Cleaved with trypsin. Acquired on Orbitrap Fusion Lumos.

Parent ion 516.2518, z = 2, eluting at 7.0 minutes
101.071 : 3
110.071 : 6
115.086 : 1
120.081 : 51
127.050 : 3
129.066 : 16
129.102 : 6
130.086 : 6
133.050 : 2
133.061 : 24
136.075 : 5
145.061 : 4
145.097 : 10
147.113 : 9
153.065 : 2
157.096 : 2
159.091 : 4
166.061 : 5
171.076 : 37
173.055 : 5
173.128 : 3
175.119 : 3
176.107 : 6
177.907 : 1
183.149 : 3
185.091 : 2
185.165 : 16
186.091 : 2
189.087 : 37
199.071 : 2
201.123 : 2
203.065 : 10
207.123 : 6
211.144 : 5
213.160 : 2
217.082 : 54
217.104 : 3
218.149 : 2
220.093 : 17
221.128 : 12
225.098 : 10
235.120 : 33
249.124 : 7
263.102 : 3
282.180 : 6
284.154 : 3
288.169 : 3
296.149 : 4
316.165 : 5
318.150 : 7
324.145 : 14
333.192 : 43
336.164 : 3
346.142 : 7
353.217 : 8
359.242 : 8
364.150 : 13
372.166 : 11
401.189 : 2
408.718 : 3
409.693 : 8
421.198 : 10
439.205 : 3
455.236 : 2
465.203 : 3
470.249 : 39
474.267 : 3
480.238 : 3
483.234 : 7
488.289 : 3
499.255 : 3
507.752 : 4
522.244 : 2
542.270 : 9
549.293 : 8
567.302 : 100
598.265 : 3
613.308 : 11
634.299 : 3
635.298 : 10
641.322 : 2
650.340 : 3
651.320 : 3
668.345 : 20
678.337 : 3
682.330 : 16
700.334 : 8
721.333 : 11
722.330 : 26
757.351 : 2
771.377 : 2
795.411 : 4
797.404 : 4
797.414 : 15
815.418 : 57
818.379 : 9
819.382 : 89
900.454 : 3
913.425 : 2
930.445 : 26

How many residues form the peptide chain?
Residue count: 8.

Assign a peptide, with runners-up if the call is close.
TDFTPHWK
Certainty: 99%
Alternatives: -

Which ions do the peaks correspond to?
m/z 567.302: y4
m/z 815.418: y6
m/z 217.082: b2
m/z 120.081: imm. F
m/z 333.192: y2
m/z 470.249: y3
m/z 189.087: a2
m/z 235.120: internal PH
m/z 930.445: y7
m/z 668.345: y5
m/z 797.414: y6-H2O
m/z 324.145: internal HW
m/z 364.150: b3
m/z 221.128: internal FT-CO
m/z 421.198: internal PHW
m/z 147.113: y1
m/z 549.293: y4-H2O
m/z 249.124: internal FT
m/z 346.142: b3-H2O
m/z 483.234: internal FTPH
m/z 129.102: y1-H2O
m/z 207.123: internal PH-CO
m/z 130.086: y1-NH3
m/z 110.071: imm. H
m/z 316.165: y2-NH3
m/z 296.149: internal HW-CO
m/z 159.091: imm. W
m/z 336.164: internal TPH
m/z 651.320: y5-NH3
m/z 263.102: internal DF
m/z 650.340: y5-H2O
m/z 284.154: y4^2
m/z 913.425: y7-NH3
m/z 522.244: internal TPHW
m/z 199.071: b2-H2O

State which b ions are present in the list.
b2 and b3.

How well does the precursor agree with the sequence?
The expected m/z is 516.2509, making the error +1.8 ppm.

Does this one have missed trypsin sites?
None.

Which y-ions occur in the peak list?
y1, y2, y3, y4, y5, y6 and y7.